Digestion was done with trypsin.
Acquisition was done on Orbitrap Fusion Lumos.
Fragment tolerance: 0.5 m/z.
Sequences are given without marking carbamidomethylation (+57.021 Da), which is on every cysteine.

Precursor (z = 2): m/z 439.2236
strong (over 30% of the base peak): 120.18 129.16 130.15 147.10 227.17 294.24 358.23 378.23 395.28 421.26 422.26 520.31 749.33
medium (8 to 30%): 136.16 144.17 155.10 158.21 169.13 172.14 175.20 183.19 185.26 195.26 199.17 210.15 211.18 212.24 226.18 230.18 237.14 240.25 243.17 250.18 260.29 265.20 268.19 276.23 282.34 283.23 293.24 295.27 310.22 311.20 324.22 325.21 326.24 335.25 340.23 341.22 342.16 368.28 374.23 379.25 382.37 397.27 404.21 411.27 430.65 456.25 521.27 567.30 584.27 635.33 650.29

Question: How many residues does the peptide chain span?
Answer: 7 amino acid residues.

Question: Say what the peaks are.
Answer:
- 147.10: y_1 +K
- 294.24: y_2 +F
- 520.31: y_4 +PE
- 635.33: y_5 +D
- 749.33: y_6 +N
- 243.17: b_2 +KN
- 358.23: b_3 +D
- 584.27: b_5 +PE
- 129.16: y_1-18
- 276.23: y_2-18
- 226.18: b_2-17
- 340.23: b_3-18
- 567.30: b_5-17
- 120.18: Imm-F
- 521.27: y_4 M+1

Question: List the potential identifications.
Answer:
1. KNDPEFK (high, 99%)

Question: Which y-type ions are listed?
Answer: y1, y2, y4, y5 and y6.